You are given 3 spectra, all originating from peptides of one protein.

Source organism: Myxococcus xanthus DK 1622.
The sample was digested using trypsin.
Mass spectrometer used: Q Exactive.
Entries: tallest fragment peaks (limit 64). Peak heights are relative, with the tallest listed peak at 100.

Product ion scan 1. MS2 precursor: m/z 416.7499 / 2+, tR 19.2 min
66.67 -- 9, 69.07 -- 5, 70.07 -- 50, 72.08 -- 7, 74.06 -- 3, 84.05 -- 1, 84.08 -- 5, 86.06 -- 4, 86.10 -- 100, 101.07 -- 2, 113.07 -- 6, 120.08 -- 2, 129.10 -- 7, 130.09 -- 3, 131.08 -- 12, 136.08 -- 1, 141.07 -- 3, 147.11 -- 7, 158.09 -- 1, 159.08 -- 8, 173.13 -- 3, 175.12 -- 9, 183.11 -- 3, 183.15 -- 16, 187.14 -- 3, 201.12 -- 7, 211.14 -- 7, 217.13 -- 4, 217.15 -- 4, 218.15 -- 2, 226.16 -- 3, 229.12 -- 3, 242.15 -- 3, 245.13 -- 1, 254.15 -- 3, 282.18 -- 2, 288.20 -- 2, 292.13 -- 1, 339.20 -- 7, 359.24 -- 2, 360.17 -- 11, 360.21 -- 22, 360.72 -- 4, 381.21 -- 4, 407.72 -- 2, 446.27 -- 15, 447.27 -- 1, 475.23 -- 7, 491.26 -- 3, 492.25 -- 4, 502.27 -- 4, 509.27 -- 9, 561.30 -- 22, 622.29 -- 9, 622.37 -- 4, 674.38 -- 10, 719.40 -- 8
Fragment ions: 70.07 imm. P | 84.05 imm. Q-17 | 84.08 imm. K-17 | 86.10 imm. L/I | 101.07 imm. Q | 129.10 y1-18 | 130.09 y1-17 | 136.08 imm. Y | 147.11 y1 | 183.15 a2 | 201.12 y2-17 | 211.14 b2 | 218.15 y2 | 242.15 int(IQ) | 292.13 int(QY) | 339.20 int(PIQ) | 360.21 y6^2+ | 381.21 y3 | 491.26 y4-18 | 492.25 y4-17 | 502.27 int(PIQY) | 509.27 y4 | 719.40 y6
Top candidate: IPIQYAK
Estimated confidence: confident, 99%

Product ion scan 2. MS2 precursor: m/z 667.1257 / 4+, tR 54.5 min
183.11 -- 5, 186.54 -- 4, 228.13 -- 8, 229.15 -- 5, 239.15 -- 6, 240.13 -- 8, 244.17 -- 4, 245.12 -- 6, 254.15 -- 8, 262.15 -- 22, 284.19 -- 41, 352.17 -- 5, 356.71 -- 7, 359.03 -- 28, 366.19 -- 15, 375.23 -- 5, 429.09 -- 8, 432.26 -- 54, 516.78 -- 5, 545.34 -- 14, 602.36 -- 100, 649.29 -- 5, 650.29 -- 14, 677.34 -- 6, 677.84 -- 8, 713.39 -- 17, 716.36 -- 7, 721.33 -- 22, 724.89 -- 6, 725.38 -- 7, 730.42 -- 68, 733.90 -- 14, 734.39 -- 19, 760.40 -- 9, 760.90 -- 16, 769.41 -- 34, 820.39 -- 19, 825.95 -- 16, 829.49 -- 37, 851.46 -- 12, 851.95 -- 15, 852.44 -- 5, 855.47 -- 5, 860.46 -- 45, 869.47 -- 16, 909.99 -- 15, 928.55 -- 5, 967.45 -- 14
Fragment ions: 228.13 int(IN) | 239.15 b2-18 | 240.13 b2-17 | 245.12 y2-17 | 262.15 y2 | 356.71 y7-18^2+ | 375.23 y3 | 432.26 y4 | 516.78 b8^2+ | 545.34 y5 | 602.36 y6 | 677.34 b11^2+ | 677.84 b11^2+ isotope | 713.39 y7-17 | 724.89 b12-18^2+ | 725.38 b12-17^2+ | 730.42 y7 | 733.90 b12^2+ | 734.39 b12^2+ isotope | 760.40 b13-18^2+ | 760.90 b13-17^2+ | 769.41 b13^2+ | 825.95 b14^2+ | 829.49 y8 | 860.46 b15-18^2+ | 869.47 b15^2+ | 909.99 b16-18^2+ | 928.55 y9
Top candidate: QKINQYTRYGTIALSVVQGIGISR
Estimated confidence: confident, 99%

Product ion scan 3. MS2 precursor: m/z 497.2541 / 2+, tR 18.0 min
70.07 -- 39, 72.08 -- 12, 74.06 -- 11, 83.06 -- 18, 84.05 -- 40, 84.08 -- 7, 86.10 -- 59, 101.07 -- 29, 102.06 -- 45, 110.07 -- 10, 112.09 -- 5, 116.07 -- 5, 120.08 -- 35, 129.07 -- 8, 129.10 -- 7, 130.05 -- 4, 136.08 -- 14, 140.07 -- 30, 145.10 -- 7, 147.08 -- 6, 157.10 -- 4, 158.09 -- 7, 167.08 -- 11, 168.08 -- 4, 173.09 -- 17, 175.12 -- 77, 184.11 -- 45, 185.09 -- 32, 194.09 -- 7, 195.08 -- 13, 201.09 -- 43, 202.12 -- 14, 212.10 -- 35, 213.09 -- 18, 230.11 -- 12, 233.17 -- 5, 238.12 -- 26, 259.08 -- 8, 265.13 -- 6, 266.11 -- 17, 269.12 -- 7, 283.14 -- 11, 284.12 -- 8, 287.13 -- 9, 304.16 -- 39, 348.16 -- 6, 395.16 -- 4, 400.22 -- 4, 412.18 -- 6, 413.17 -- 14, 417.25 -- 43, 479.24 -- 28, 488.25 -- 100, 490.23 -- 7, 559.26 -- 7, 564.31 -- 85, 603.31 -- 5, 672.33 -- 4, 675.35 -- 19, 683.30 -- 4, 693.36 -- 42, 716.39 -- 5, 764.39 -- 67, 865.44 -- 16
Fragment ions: 74.06 imm. T | 84.05 imm. E-18 | 86.10 imm. L/I | 101.07 a1 | 102.06 imm. E | 112.09 imm. R-17 | 120.08 imm. F | 145.10 int(TA-28) | 158.09 y1-17 | 173.09 int(TA) | 175.12 y1 | 201.09 int(AE) | 202.12 a2 | 212.10 b2-18 | 213.09 b2-17 | 230.11 b2 | 283.14 b3-18 | 284.12 b3-17 | 287.13 y2-17 | 304.16 y2 | 348.16 int(AEF) | 400.22 y3-17 | 412.18 b4-18 | 413.17 b4-17 | 417.25 y3 | 488.25 precursor-18^2+ | 559.26 b5-18 | 564.31 y4 | 672.33 b6-18 | 675.35 y5-18 | 693.36 y5 | 764.39 y6 | 865.44 y7
Top candidate: QTAEFIER
Estimated confidence: confident, 99%

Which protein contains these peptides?
Protein translocase subunit SecY (secY, Q1D755).

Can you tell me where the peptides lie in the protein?
QKINQYTRYGTIALSVVQGIGISR (112-135), IPIQYAK (250-256), QTAEFIER (361-368).

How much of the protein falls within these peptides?
A total of 39 of 448 residues (9%).